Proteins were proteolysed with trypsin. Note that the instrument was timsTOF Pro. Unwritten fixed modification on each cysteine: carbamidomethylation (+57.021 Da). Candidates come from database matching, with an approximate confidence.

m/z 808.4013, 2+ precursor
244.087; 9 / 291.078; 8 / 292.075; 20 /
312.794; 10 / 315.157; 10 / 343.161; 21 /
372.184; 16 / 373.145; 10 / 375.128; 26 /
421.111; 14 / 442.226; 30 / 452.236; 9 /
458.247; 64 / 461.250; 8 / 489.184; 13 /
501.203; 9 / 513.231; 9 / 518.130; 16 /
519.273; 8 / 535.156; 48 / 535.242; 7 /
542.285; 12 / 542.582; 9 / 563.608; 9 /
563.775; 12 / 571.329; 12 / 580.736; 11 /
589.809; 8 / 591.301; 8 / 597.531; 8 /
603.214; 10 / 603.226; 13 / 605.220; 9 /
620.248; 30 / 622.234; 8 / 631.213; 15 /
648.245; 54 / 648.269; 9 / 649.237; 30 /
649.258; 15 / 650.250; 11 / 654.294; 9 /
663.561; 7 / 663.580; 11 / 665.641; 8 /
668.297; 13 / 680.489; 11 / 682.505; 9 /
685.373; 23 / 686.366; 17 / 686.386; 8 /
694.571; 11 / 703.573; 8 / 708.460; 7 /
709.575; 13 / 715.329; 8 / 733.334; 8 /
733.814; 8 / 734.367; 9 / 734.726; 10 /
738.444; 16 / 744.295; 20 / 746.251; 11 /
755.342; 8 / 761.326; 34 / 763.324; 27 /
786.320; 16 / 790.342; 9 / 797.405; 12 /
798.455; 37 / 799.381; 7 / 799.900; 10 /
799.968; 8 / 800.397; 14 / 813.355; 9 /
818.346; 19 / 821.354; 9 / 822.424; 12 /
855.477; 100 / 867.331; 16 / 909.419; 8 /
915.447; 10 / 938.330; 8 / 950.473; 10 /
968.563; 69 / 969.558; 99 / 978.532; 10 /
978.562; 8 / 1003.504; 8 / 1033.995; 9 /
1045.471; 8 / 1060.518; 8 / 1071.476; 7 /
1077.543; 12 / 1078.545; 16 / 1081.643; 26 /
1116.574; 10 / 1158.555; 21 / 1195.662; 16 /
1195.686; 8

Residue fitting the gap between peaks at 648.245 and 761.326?
Between the peaks lies a gap of 113.081, matching leucine or isoleucine (L/I), for which the residue mass is 113.084.

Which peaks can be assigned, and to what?
ion	m/z
b(2)	292.075
internal-MEN	375.128
y(3)	458.247
b(4)-NH3	518.130
b(4)	535.156
y(4)	571.329
a(5)	620.248
b(5)-NH3	631.213
b(5)	648.245
y(5)	685.373
a(6)	733.334
b(6)-NH3	744.295
b(6)	761.326
y(6)	798.455
b(7)	818.346
y(7)	855.477
y(8)	968.563
b(9)	1045.471
y(9)	1081.643
b(10)	1158.555
y(10)	1195.686

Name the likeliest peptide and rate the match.
CMENILGLNLPWR 0.99